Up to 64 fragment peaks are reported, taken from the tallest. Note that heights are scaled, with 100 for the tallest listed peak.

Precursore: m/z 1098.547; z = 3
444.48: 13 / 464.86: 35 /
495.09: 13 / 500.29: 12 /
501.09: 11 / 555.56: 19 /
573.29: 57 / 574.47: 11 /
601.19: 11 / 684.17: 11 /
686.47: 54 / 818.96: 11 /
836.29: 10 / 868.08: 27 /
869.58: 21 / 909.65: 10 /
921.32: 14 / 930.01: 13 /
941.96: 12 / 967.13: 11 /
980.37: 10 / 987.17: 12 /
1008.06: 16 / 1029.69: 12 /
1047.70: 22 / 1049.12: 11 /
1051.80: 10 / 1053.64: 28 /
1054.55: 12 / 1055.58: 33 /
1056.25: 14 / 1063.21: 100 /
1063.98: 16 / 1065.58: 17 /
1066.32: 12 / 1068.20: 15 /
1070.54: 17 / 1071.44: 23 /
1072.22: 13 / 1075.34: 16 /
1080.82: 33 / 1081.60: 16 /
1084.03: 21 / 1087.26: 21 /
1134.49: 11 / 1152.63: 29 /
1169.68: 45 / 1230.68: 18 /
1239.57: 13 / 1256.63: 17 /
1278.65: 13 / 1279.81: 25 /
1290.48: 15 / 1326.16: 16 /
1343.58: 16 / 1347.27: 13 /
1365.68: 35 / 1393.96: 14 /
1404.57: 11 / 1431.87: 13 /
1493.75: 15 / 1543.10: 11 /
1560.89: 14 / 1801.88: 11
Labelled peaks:
573.29 → y4+
686.47 → y5+ +I
464.86 → y7++ +EI
500.29 → y8++ +A
1278.65 → y10+ +C(triox)Q
1365.68 → y11+ +S
1493.75 → y12+ +Q
868.08 → y14++ +QL
1063.21 → y18++
1290.48 → y22++
1347.27 → y23++ +N
601.19 → b5+
1070.54 → b9+
1169.68 → b10+ +V
1256.63 → b11+ +S
1343.58 → b12+ +S
1084.03 → b19++
967.13 → y16-H2O++
1152.63 → b10-NH3+
574.47 → y4+ 13C
Ranking:
1. QTEELNKQVVSSSEQLQSC(triox)QAEIIELRR (0.75)
Precursor neutral mass: 3292.619 Da

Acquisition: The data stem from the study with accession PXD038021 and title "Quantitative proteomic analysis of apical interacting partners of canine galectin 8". Sample origin: Canis lupus familiaris. Sample details: treatment: GST-galectin 8 pull-down; extract: apical biotinylation and two-step affinity purification. Digestion enzyme: trypsin. The instrument in this experiment was LTQ Orbitrap Elite; ions were fragmented by CID. Fragment m/z values are accurate only to about 0.5.